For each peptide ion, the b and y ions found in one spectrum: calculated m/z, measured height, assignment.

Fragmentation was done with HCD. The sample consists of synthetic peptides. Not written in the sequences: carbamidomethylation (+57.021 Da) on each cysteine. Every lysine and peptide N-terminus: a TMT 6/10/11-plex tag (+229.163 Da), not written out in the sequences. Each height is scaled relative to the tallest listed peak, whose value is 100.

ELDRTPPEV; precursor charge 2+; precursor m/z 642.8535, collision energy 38
344.182(26)[y3] 359.213(21)[b1] 372.216(34)[b4^2] 422.740(8)[b5^2] 441.234(100)[y4] 472.297(13)[b2] 519.793(6)[b7^2] 542.282(4)[y5]
584.314(42)[b8^2] 587.324(48)[b3] 698.383(33)[y6] 743.425(10)[b4] 813.410(4)[y7] 844.473(7)[b5] 926.494(13)[y8]

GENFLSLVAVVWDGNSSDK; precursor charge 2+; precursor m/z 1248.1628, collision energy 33
287.192(4)[b1] 376.276(84)[y1] 416.234(15)[b2] 491.303(11)[y2] 530.277(19)[b3] 578.335(13)[y3] 665.367(15)[y4] 677.346(40)[b4]
779.410(7)[y5] 790.430(51)[b5] 836.431(100)[y6] 877.462(56)[b6] 951.458(32)[y7] 990.546(62)[b7] 1089.614(87)[b8] 1137.537(72)[y8]
1160.651(72)[b9] 1236.606(64)[y9] 1259.720(66)[b10] 1335.674(30)[y10] 1358.788(42)[b11] 1406.711(58)[y11] 1505.780(27)[y12] 1544.867(5)[b12]
1618.864(11)[y13] 1659.894(24)[b13] 1705.896(19)[y14] 1716.916(1)[b14] 1818.980(6)[y15] 1830.959(2)[b15] 1966.048(2)[y16]

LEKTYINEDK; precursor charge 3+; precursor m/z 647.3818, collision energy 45
343.254(35)[b1] 376.276(100)[y1] 415.281(12)[b3^2] 465.805(23)[b4^2] 472.297(40)[b2] 491.303(23)[y2] 547.337(22)[b5^2] 603.879(5)[b6^2]
620.345(15)[y3] 660.900(8)[b7^2] 725.421(3)[b8^2] 734.388(36)[y4] 734.924(3)[y8^2] 782.935(4)[b9^2] 829.555(6)[b3] 847.472(16)[y5]
930.602(7)[b4] 1010.536(11)[y6] 1093.666(8)[b5] 1111.583(10)[y7] 1320.793(2)[b7]

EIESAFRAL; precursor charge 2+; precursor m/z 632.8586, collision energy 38
132.102(16)[y1] 203.139(19)[y2] 359.213(73)[b1] 472.297(26)[b2] 506.309(6)[y4] 531.793(100)[b7^2] 567.311(21)[b8^2] 577.346(20)[y5]
601.339(52)[b3] 664.378(44)[y6] 688.371(46)[b4] 759.409(85)[b5] 793.420(31)[y7] 906.504(72)[y8]

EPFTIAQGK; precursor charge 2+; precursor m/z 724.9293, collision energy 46
359.213(100)[b1] 376.276(20)[y1] 433.297(43)[y2] 456.266(18)[b2] 561.356(21)[y3] 603.334(21)[b3] 632.393(34)[y4] 704.382(23)[b4]
745.477(9)[y5] 817.466(6)[b5] 846.525(6)[y6] 888.503(3)[b6] 993.593(2)[y7] 1016.561(1)[b7] 1090.646(5)[y8]

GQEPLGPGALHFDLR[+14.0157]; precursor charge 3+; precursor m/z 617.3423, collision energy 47
189.135(26)[y1] 287.192(15)[b1] 302.219(78)[y2] 351.190(7)[y5^2] 415.250(47)[b2] 417.246(6)[y3] 544.293(100)[b3] 564.314(12)[y4]
641.346(16)[b4] 701.373(10)[y5] 754.430(11)[b5] 811.451(14)[b6] 814.457(4)[y6] 885.494(2)[y7] 942.516(4)[y8] 965.525(3)[b8]
1036.562(1)[b9] 1039.568(2)[y9] 1096.590(2)[y10]

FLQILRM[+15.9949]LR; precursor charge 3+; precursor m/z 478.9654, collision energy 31
175.119(60)[y1] 377.239(40)[b1] 490.323(60)[b2] 500.829(20)[b6^2] 618.381(100)[b3] 731.465(40)[b4]

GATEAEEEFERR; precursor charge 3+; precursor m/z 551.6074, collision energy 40
120.081(26)[immonium F] 166.114(83)[y2^2] 175.119(89)[y1] 230.635(3)[y3^2] 287.192(12)[b1] 304.169(33)[y4^2] 331.220(13)[y2] 358.229(28)[b2]
368.690(23)[y5^2] 433.212(26)[y6^2] 459.276(44)[b3] 497.733(3)[y7^2] 533.252(19)[y8^2] 588.319(100)[b4] 597.773(3)[y9^2] 607.331(7)[y4]
648.297(6)[y10^2] 659.356(50)[b5] 683.815(4)[y11^2] 736.374(5)[y5] 739.852(9)[b11^2] 788.399(34)[b6] 865.416(4)[y6] 917.441(14)[b7]
994.459(2)[y7] 1046.484(9)[b8] 1065.496(3)[y8] 1193.552(2)[b9] 1295.586(1)[y10] 1322.595(4)[b10]

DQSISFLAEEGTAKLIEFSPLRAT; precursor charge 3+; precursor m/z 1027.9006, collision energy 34
345.197(88)[b1] 473.256(38)[b2] 557.341(25)[y5] 560.288(62)[b3] 644.373(38)[y6] 673.372(62)[b4] 752.458(25)[y11^2] 760.404(62)[b5]
787.977(25)[y12^2] 791.441(62)[y7] 838.501(25)[y13^2] 867.012(62)[y14^2] 907.472(50)[b6] 920.484(50)[y8] 931.533(38)[y15^2] 968.525(100)[b14^2]
996.054(38)[y16^2] 1020.556(50)[b7] 1025.067(62)[b15^2] 1031.573(25)[y17^2] 1033.568(38)[y9] 1081.609(50)[b16^2] 1088.115(38)[y18^2] 1091.593(38)[b8]
1146.130(62)[b17^2] 1146.652(75)[y10] 1161.649(25)[y19^2] 1205.165(50)[y20^2] 1219.665(12)[b18^2] 1220.636(25)[b9] 1261.707(12)[y21^2] 1263.181(25)[b19^2]
1305.223(12)[y22^2] 1349.679(25)[b10] 1369.252(12)[y23^2]

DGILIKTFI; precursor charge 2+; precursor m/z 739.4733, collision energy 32
345.197(53)[b1] 402.219(18)[b2] 515.303(47)[b3] 549.868(81)[b6^2] 600.392(79)[b7^2] 628.387(49)[b4] 673.926(100)[b8^2] 737.476(45)[y4]
741.471(36)[b5] 850.560(27)[y5] 963.644(33)[y6] 1076.728(6)[y7] 1133.750(37)[y8]

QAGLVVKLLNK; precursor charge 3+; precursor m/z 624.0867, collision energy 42
358.229(100)[b1] 376.276(66)[y1] 429.266(38)[b2] 486.287(42)[b3] 490.319(69)[y2] 537.376(22)[y5^2] 577.887(58)[b7^2] 586.910(24)[y6^2]
599.371(77)[b4] 603.403(58)[y3] 634.429(35)[b8^2] 636.444(19)[y7^2] 690.971(21)[b9^2] 692.986(7)[y8^2] 698.440(61)[b5] 716.487(50)[y4]
721.497(19)[y9^2] 747.992(15)[b10^2] 757.016(51)[y10^2] 797.508(41)[b6] 1073.745(11)[y5] 1172.813(11)[y6] 1267.850(3)[b8] 1271.881(6)[y7]
1513.024(2)[y10]

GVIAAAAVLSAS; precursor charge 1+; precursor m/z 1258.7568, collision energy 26
287.192(1)[b1] 386.260(5)[b2] 499.344(13)[b3] 570.381(16)[b4] 641.418(22)[b5] 712.456(33)[b6] 783.493(62)[b7] 882.561(100)[b8]
995.645(81)[b9] 1082.677(37)[b10] 1153.714(12)[b11]